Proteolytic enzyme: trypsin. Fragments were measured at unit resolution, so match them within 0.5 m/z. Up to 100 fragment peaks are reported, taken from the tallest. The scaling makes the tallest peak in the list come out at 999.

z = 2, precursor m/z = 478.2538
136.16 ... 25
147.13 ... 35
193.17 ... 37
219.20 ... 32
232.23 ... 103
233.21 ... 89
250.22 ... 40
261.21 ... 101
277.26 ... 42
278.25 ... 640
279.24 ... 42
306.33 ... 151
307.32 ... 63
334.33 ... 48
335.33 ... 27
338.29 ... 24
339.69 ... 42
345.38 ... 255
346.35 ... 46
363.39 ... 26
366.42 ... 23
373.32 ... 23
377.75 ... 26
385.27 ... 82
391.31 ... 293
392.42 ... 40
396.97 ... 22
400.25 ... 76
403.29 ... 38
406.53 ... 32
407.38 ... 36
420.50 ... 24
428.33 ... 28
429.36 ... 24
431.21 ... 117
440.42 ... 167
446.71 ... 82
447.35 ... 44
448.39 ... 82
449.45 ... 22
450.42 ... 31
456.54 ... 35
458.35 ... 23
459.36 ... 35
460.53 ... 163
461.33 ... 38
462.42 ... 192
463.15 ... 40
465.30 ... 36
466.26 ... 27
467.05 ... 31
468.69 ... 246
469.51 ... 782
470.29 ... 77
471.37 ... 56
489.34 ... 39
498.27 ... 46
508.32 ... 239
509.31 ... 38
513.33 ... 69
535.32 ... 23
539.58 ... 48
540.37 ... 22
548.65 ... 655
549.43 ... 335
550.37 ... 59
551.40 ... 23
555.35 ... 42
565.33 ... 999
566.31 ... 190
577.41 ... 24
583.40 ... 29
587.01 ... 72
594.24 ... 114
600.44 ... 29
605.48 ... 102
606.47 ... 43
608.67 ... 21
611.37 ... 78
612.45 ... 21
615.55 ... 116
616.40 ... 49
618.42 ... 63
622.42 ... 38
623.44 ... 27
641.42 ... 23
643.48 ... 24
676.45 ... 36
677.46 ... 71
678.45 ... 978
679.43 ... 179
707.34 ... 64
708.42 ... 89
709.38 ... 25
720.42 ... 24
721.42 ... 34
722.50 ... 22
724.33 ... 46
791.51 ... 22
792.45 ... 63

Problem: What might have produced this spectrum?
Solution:
1. YNLGYIGR | 99%

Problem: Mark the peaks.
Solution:
232.23  y_2
345.38  y_3
508.32  y_4
565.33  y_5
678.45  y_6
278.25  b_2
391.31  b_3
448.39  b_4
611.37  b_5
261.21  b_2-NH3
373.32  b_3-H2O
431.21  b_4-NH3
250.22  a_2
469.51  parent-H2O²⁺
392.42  b_3 13C
449.45  b_4 13C
509.31  y_4 13C
566.31  y_5 13C
612.45  b_5 13C
679.43  y_6 13C

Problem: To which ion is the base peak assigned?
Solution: That peak, m/z 565.33, is y_5: the last 5 residues (GYIGR), charge 1+.